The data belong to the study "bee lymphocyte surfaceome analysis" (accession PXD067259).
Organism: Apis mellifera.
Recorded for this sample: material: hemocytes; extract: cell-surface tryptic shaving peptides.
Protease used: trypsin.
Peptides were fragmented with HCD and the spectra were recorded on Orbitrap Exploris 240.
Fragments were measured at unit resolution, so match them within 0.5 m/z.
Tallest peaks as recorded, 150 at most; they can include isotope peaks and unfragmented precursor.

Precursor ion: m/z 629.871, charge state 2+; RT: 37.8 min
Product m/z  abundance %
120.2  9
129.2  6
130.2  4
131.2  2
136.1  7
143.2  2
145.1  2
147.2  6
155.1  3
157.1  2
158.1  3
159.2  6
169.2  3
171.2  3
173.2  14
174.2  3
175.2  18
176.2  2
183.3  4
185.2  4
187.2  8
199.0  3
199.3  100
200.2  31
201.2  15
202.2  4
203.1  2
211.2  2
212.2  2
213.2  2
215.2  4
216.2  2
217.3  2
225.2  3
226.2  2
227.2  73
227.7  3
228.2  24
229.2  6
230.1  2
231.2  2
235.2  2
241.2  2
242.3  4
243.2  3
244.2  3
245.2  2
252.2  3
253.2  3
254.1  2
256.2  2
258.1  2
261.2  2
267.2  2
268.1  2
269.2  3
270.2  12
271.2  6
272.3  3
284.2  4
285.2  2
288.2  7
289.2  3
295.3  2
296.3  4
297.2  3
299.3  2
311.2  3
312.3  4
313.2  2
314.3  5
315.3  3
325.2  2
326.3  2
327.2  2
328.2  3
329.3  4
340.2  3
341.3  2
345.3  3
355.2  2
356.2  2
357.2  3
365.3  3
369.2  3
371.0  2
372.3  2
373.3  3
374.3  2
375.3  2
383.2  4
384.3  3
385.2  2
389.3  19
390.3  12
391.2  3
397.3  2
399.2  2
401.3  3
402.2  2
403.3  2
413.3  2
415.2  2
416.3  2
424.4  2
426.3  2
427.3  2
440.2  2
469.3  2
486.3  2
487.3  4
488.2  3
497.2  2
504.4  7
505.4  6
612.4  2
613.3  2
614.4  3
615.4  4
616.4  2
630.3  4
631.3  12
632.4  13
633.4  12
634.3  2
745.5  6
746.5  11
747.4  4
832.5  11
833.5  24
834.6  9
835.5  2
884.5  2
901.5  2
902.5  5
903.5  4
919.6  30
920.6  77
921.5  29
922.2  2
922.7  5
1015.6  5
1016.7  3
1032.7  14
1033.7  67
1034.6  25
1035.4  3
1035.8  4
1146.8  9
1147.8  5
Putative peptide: ILISSLQDTLR - 99%
Formula: C55H99N15O18 | Monoisotopic mass: 1257.7293 Da | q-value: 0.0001 | Protein match: Cleavage and polyadenylation specificity factor subunit 6 (LOC551973, A0A7M7IIC5) | Location: 612-622 | Protein's organism: Apis mellifera | Measured neutral mass: 1257.727 Da
Annotated peaks: 175.2 (y1 +R) | 288.2 (y2 +L) | 389.3 (y3 +T) | 504.4 (y4 +D) | 632.4 (y5 +Q) | 745.5 (y6 +L) | 832.5 (y7 +S) | 919.6 (y8 +S) | 1032.7 (y9 +I) | 227.2 (b2 +IL) | 157.1 (y1-H2O) | 158.1 (y1-NH3) | 270.2 (y2-H2O) | 487.3 (y4-NH3) | 614.4 (y5-H2O) | 615.4 (y5-NH3) | 901.5 (y8-H2O) | 902.5 (y8-NH3) | 1015.6 (y9-NH3) | 199.3 (a2) | 1016.7 (y9-NH3 13C)